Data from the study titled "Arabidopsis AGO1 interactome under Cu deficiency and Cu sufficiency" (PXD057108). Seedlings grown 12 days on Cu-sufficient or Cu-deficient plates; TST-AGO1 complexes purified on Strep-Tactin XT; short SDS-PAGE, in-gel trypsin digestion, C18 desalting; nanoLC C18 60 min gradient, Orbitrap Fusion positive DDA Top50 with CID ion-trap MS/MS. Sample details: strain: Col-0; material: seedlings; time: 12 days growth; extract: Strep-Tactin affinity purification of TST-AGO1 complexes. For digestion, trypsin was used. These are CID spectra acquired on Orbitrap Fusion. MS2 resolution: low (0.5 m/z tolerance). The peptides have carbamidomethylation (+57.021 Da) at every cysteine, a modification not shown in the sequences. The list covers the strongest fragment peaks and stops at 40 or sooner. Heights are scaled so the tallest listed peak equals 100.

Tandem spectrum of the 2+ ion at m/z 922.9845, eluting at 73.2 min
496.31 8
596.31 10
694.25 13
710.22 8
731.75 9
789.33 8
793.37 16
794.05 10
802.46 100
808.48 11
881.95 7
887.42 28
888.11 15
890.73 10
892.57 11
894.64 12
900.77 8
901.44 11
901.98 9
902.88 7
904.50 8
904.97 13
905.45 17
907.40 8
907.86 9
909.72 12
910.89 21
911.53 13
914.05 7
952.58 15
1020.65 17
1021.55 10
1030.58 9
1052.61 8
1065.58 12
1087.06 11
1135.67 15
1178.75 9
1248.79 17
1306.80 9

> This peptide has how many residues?
17 residues in total.

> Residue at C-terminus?
Arginine, R.

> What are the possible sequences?
- APVDDVIDKVVSMGFPR - very strong, 99%

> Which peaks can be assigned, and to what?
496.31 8 ?
596.31 10 ?
694.25 13 ?
710.22 8 ?
731.75 9 ?
789.33 8 y(14)^2
793.37 16 y(7)
794.05 10 ?
802.46 100 ?
808.48 11 ?
881.95 7 ?
887.42 28 ?
888.11 15 ?
890.73 10 ?
892.57 11 y(8)
894.64 12 ?
900.77 8 ?
901.44 11 ?
901.98 9 ?
902.88 7 ?
904.50 8 ?
904.97 13 ?
905.45 17 ?
907.40 8 ?
907.86 9 ?
909.72 12 ?
910.89 21 ?
911.53 13 ?
914.05 7 precursor-18^2
952.58 15 ?
1020.65 17 y(9)
1021.55 10 y(9)+i
1030.58 9 ?
1052.61 8 b(10)
1065.58 12 ?
1087.06 11 ?
1135.67 15 y(10)
1178.75 9 ?
1248.79 17 y(11)
1306.80 9 ?

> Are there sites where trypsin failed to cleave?
After K9; 1 in total.

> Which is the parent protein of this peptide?
AT5G14540 protein (At5g14540, B9DHK3), residues 481 to 497 (other genes whose proteins hold it: 2).